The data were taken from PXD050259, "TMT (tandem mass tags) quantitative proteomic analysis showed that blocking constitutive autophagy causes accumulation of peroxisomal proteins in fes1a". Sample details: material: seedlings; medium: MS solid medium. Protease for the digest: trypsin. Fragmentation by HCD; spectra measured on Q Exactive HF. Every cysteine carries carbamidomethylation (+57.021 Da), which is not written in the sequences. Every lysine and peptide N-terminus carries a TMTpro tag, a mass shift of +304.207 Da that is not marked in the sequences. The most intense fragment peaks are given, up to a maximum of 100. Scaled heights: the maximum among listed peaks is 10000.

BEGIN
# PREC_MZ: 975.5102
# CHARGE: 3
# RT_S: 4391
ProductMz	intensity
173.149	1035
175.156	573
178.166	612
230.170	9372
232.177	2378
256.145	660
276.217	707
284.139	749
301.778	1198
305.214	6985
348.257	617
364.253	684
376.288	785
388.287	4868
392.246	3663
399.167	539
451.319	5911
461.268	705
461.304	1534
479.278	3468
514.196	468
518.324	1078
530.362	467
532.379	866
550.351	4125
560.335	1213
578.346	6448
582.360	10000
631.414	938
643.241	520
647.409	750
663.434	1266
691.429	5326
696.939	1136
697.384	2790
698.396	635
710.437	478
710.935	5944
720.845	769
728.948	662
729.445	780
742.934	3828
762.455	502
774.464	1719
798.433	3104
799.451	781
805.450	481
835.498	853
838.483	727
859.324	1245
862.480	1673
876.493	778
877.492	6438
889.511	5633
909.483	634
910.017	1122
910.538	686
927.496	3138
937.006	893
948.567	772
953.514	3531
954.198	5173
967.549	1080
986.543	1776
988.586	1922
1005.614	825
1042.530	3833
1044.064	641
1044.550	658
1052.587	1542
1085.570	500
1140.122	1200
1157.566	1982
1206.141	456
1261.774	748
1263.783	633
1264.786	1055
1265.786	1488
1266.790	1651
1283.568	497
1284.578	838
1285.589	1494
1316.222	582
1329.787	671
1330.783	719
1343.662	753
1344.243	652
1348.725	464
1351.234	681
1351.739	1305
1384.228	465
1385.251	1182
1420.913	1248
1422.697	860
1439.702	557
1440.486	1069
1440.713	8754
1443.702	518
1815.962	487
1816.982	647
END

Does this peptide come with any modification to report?
Yes, it carries oxidation on M5.

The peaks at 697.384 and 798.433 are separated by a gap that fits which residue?
The step is 101.049; threonine (T) has residue mass 101.048 and matches it.

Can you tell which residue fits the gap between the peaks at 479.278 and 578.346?
It works out to 99.068, which fits valine (V) (residue mass 99.068).

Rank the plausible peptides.
SSVLM(ox)DVKPWDDETDMK 99%

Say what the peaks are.
451.319: y1 +K, 582.360: y2 +M, 697.384: y3 +D, 798.433: y4 +T, 392.246: b1 +S, 479.278: b2 +S, 578.346: b3 +V, 691.429: b4 +L, 742.934: b8^2+, 461.268: b2-H2O, 560.335: b3-H2O, 774.464: b5-CH4SO, 364.253: a1, 550.351: a3, 663.434: a4, 399.167: internal PWD, 514.196: internal PWDD, 305.214: intact tag

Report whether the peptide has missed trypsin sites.
There are none.

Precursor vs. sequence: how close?
Taking 975.5116 as the calculated m/z, the error equals -1.4 ppm.